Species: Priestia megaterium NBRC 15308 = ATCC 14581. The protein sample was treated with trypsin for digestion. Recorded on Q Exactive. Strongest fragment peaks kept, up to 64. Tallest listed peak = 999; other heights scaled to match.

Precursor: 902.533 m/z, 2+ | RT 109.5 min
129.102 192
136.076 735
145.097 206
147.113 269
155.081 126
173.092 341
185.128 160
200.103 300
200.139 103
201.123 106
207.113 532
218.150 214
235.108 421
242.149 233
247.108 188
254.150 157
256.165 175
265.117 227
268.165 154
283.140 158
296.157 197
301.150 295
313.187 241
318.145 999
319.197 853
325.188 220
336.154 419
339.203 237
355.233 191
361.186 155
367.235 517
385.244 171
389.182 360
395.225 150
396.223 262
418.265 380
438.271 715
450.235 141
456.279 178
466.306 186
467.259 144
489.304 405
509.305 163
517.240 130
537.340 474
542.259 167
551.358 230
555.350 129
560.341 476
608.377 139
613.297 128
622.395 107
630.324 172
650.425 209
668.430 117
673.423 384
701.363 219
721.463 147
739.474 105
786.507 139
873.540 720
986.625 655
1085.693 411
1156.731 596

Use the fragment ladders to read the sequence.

Neutral precursor mass: 1803.051 Da, from m/z 902.533 at charge 2+.

y-ion ladder, read starting at the C-terminus, from H2O plus a proton (19.018):
y1 147.113: +128.095 = K
y2 218.150: +71.037 = A
y3 319.197: +101.047 = T
y4 418.265: +99.068 = V
y5 489.304: +71.039 = A
y6 560.341: +71.037 = A
y7 673.423: +113.082 = L/I
y8 786.507: +113.084 = L/I
y9 873.540: +87.033 = S
y10 986.625: +113.085 = L/I
y11 1085.693: +99.068 = V
y12 1156.731: +71.038 = A
Step from the final y ion to the whole peptide (MH+): 647.33 = an unresolved gap

In the b series, reading runs from the N-terminus and begins at a proton (1.007):
b2 235.108: +234.101 = a gap that could be A + Y, or F + S, or H + P
b3 336.154: +101.046 = T

b 336.154 plus y 1156.731 differs from the neutral mass plus two protons by 312.18 = an unresolved gap

Partial sequence: {234.101}T{312.18}AVLSLLAAVTAK. Each L may be isoleucine.

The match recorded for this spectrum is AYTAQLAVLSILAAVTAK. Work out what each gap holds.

- AY: calculated 234.100, observed 234.101
- AQL: calculated 312.180, observed 312.18
The whole peptide comes to 1803.051 Da, against 1803.051 measured.

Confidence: 0.99
Annotated peaks: 129.102 y1-H2O | 136.076 Y immonium | 145.097 internal-TA-CO | 147.113 y1 | 155.081 internal-TA-H2O | 173.092 internal-TA | 185.128 internal-LA | 200.103 internal-AQ | 200.139 y2-H2O | 201.123 y2-NH3 | 207.113 a2 | 218.150 y2 | 235.108 b2 | 242.149 internal-QL | 247.108 internal-YT-H2O | 256.165 internal-LAA | 265.117 internal-YT | 283.140 internal-TAQ-H2O | 301.150 internal-TAQ | 313.187 internal-AQL | 318.145 b3-H2O | 319.197 y3 | 336.154 b3 | 355.233 internal-LAAV | 385.244 internal-SILA | 389.182 b4-H2O | 418.265 y4 | 489.304 y5 | 517.240 b5-H2O | 560.341 y6 | 630.324 b6-H2O | 673.423 y7 | 701.363 b7-H2O | 786.507 y8 | 873.540 y9 | 986.625 y10 | 1085.693 y11 | 1156.731 y12